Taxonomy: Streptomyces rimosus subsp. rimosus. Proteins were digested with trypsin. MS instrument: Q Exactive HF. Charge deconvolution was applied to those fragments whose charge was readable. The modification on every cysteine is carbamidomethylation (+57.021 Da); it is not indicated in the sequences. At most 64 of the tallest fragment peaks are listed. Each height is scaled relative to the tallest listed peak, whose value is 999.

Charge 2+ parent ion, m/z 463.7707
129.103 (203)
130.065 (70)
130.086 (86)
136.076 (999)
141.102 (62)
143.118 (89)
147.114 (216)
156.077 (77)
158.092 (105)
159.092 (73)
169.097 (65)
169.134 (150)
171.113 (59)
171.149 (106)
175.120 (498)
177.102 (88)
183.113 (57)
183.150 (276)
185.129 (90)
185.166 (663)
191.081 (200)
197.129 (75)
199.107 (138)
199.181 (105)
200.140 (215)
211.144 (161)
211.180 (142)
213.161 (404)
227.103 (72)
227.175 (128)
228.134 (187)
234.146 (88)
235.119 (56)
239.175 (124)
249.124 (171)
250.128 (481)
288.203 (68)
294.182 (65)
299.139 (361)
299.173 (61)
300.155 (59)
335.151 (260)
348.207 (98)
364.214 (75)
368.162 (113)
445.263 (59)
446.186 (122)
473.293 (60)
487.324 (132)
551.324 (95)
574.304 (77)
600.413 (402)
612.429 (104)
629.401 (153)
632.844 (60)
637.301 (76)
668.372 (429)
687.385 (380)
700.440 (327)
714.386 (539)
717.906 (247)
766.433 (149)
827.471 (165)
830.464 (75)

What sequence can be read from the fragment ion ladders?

Charge 2+ and m/z 463.7707 put the neutral mass of the precursor at 925.527 Da.

y series (read from the C-terminus; start 19.018, water plus a proton):
y1 147.114: +128.096 = K
y2 234.146: +87.032 = S
y 551.324: +317.178 = a gap, not read here
y 714.386: +163.062 = Y
y 827.471: +113.085 = L/I
Gap between the last y ion and the whole peptide (MH+): 99.06 = V

From these steps alone: VLY<gap 317.178>SK. Any L could be I.

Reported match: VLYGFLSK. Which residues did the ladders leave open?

317.178: GFL, 317.174 by calculation
The peptide's calculated mass is 925.527 Da.

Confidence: firm
Peak assignments:
mz,ion
129.103,y1-H2O
130.086,y1-NH3
136.076,imm(Y)
147.114,y1
185.166,a2
213.161,b2
234.146,y2
368.162,int YGF
551.324,y5
714.386,y6
827.471,y7